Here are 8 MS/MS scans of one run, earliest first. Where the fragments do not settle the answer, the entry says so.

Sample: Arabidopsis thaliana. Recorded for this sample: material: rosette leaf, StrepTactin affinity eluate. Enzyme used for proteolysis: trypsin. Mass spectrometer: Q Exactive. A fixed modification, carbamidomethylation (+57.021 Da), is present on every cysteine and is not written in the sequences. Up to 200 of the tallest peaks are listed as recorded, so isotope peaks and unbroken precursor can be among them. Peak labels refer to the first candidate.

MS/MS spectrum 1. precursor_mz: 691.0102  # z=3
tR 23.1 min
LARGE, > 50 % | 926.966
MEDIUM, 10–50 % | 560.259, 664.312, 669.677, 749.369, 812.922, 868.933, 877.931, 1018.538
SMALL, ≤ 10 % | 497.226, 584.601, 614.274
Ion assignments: y7 at 749.37, y10 at 1018.54, y15++ at 812.92, y17++ at 926.97, y16-NH3++ at 868.93, p-CH4SO+++ at 669.68
Possible peptides:
1. AM[Oxidation]VENLQNHGIVTSDEVAK [0.60]

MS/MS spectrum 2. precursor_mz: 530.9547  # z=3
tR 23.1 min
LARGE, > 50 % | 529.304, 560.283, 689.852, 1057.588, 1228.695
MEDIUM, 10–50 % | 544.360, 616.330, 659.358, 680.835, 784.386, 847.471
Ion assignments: y4 at 544.36, y7 at 847.47, y9 at 1057.59, y9++ at 529.30, y11++ at 616.33, y12++ at 689.85, y12-H2O++ at 680.84
Possible peptides:
1. VIM[Oxidation]SSPLSTDLRQK [0.90]
Modifications: oxidation on M3

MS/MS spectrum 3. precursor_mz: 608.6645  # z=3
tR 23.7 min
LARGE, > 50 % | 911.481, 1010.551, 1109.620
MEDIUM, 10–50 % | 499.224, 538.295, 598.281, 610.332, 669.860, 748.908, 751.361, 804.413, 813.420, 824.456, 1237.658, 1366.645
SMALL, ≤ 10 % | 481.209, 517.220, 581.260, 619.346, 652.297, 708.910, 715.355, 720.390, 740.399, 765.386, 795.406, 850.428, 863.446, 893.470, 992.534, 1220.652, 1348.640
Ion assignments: y4 at 538.30, y7 at 824.46, y8 at 911.48, y9 at 1010.55, y10 at 1109.62, y11 at 1237.66, y11++ at 619.35, y12++ at 669.86, y13++ at 720.39, y14++ at 748.91, y15++ at 813.42, b7 at 715.36, y8-H2O at 893.47, y9-H2O at 992.53, y11-NH3 at 1220.65, y11-H2O++ at 610.33, y14-NH3++ at 740.40, y15-H2O++ at 804.41
Possible peptides:
1. VVEGTTQVVSGTKYDLK [0.99]
Modifications: none

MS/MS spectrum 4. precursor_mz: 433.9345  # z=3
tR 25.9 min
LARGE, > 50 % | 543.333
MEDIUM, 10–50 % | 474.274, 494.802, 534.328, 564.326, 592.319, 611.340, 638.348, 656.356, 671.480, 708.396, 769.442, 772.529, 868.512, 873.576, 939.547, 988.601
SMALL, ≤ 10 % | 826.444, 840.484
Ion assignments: y6 at 671.48, y7 at 772.53, y8 at 873.58, y9 at 988.60, y9++ at 494.80, y10++ at 543.33, y10-H2O++ at 534.33, internal PDTTKL at 656.36
Possible peptides:
1. TLPDTTKLIVAK [0.90]
Modifications: none

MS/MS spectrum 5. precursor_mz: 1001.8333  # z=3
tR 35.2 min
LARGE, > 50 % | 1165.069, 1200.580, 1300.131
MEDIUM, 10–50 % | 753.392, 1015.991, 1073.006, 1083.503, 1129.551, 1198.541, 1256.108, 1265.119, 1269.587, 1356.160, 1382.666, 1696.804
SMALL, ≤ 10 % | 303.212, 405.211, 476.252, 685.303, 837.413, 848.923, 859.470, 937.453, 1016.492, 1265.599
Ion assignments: y2 at 303.21, y6 at 753.39, y9 at 1083.50, y10 at 1198.54, y11 at 1269.59, y12 at 1382.67, y15 at 1696.80, y15++ at 848.92, y19++ at 1073.01, y20++ at 1129.55, y21++ at 1165.07, y22++ at 1200.58, y24++ at 1300.13, b3 at 405.21, b4 at 476.25, b8 at 859.47, y23-NH3++ at 1256.11
Possible peptides:
1. YLQAQAAIDYGIADKIADSQDSSFEKR [0.99]
Modifications: none

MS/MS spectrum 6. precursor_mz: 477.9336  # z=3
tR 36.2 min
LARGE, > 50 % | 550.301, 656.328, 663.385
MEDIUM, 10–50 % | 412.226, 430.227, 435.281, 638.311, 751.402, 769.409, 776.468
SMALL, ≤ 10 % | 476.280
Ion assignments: y4 at 550.30, y5 at 663.39, y6 at 776.47, b4 at 430.23, b6 at 656.33, b7 at 769.41, b6-H2O at 638.31, b7-H2O at 751.40
Possible peptides:
1. KEATPELLDFIR [0.90]
Modifications: none

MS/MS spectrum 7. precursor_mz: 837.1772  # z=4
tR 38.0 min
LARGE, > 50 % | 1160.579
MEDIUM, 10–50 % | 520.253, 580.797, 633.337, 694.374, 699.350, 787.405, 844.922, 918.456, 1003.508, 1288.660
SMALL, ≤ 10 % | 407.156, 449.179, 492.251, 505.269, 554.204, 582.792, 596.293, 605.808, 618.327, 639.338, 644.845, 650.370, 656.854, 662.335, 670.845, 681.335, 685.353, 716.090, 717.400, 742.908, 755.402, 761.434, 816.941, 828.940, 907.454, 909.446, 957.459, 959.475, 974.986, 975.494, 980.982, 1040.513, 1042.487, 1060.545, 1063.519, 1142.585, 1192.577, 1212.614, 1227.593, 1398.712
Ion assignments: y5 at 505.27, y11 at 1063.52, y12 at 1160.58, y12++ at 580.80, y13 at 1288.66, y13++ at 644.85, y14++ at 694.37, y16++ at 787.41, y17++ at 844.92, y18++ at 918.46, y19++ at 974.99, y20++ at 1003.51, b5 at 520.25, b6 at 633.34, b7 at 761.43, b11 at 1227.59, b12++ at 670.85, b13++ at 699.35, y10-NH3 at 959.48, y12-H2O at 1142.59, y18-H2O++ at 909.45, b8-NH3 at 907.45, b12-NH3++ at 662.34, y19++ isotope at 975.49
Possible peptides:
1. [Gln->pyro-Glu]-QASHLLKYDSTLGIFDADVKPSGETAISVDGK [0.90]
Modifications: cyclisation to pyroglutamate on the N-terminus

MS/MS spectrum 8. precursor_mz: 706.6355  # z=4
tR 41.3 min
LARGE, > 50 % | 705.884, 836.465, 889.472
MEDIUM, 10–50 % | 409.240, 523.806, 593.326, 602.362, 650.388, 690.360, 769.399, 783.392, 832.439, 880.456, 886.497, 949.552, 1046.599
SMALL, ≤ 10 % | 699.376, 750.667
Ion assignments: y3 at 409.24, y5 at 650.39, y6 at 836.47, y7 at 949.55, y8 at 1046.60, y8++ at 523.81, b14++ at 832.44, b15++ at 889.47, b10-NH3++ at 593.33, b15-H2O++ at 880.46
Possible peptides:
1. VIINYRDAKEYLQGNPLWLQYVK [0.90]
Modifications: none